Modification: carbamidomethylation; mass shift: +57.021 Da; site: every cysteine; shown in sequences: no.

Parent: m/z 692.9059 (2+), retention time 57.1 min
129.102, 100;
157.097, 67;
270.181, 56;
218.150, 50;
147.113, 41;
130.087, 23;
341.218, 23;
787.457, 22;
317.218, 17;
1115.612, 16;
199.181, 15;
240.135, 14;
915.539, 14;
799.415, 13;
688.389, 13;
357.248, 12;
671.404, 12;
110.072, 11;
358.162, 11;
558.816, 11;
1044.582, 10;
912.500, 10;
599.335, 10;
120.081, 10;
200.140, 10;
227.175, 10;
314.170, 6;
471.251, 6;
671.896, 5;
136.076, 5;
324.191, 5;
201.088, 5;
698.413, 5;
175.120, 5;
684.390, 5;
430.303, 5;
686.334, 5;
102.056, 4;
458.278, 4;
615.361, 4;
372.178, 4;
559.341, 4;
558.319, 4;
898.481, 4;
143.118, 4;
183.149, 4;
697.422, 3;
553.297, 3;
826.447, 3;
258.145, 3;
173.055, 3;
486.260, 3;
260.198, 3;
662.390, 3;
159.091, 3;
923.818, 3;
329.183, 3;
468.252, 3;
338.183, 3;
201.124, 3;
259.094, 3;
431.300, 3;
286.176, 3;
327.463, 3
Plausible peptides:
#1 [+43.0058]-LLAEKVEEIVAK (0.99)
Modified residues: carbamylation on the N-terminus | Elemental formula: C62H109N15O20 | Calculated mass: 1383.7973 Da | Cleavages seen: 11 of 11 | Species: Homo sapiens | Measured neutral mass: 1383.797 Da | Order taken from the database: none
Fragment matches:
129.102, 100 <a1>;
157.097, 67 <b1>;
270.181, 56 <b2>;
218.150, 50 <y2>;
147.113, 41 <y1>;
130.087, 23 <y1-NH3>;
341.218, 23 <b3>;
787.457, 22 <y7>;
317.218, 17 <y3>;
1115.612, 16 <none>;
199.181, 15 <none>;
240.135, 14 <int EK-H2O>;
915.539, 14 <y8>;
799.415, 13 <none>;
688.389, 13 <y6>;
357.248, 12 <none>;
671.404, 12 <none>;
110.072, 11 <none>;
358.162, 11 <int VEE>;
558.816, 11 <none>;
1044.582, 10 <y9>;
912.500, 10 <none>;
599.335, 10 <none>;
120.081, 10 <none>;
200.140, 10 <y2-H2O>;
227.175, 10 <none>;
314.170, 6 <int LAE>;
471.251, 6 <none>;
671.896, 5 <none>;
136.076, 5 <none>;
324.191, 5 <none>;
201.088, 5 <int AE>;
698.413, 5 <none>;
175.120, 5 <none>;
684.390, 5 <p-NH3++>;
430.303, 5 <y4>;
686.334, 5 <none>;
102.056, 4 <imm(E)>;
458.278, 4 <y8++>;
615.361, 4 <none>;
372.178, 4 <int EEI>;
559.341, 4 <y5>;
558.319, 4 <y10++>;
898.481, 4 <none>;
143.118, 4 <none>;
183.149, 4 <none>;
697.422, 3 <b6>;
553.297, 3 <none>;
826.447, 3 <none>;
258.145, 3 <int EK>;
173.055, 3 <none>;
486.260, 3 <none>;
260.198, 3 <none>;
662.390, 3 <none>;
159.091, 3 <none>;
923.818, 3 <none>;
329.183, 3 <int AEK>;
468.252, 3 <none>;
338.183, 3 <none>;
201.124, 3 <y2-NH3>;
259.094, 3 <int EE>;
431.300, 3 <none>;
286.176, 3 <none>;
327.463, 3 <none>

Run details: Taxon: Homo sapiens. Sample details: material: lung tissue; clinical group: lung squamous cell carcinoma tumor; method: label-free LC-MS/MS, Q Exactive, basic reversed-phase fractionation; fraction: bRPLC fraction 08. The protein sample was treated with trypsin for digestion. Peptides were fragmented with HCD.